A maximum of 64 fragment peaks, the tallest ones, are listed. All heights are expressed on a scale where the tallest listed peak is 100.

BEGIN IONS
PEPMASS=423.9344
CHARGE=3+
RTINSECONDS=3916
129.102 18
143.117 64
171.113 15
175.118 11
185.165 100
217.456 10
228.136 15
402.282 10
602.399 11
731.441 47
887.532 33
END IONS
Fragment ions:
- y1 +R, 175.118
- y3 +KV, 402.282
- y5 +SI, 602.399
- y6 +E, 731.441
- y8 +GV, 887.532
- a2, 185.165
- internal GL-CO, 143.117
- internal GL, 171.113
- internal GLG, 228.136
Match: LVGLGVESIKVR (fairly confident)
Modifications: none
Chemical formula: C57H104N16O16
Precursor error: -0.2 ppm
Matched intensity: 92%
From protein: DNA-directed RNA polymerase subunit beta' (rpoC, A0AAJ5VCT3)
Measured neutral mass: 1268.781 Da
Order not shown by the fragments: L1-L4, G5-V6, S8-I9, K10-V11

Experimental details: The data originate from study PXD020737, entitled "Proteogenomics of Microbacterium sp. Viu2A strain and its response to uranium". Sample organism: Microbacterium sp. Conditions of this sample: strain: Viu2A. Proteolysis was carried out with trypsin. The data come from Q Exactive HF.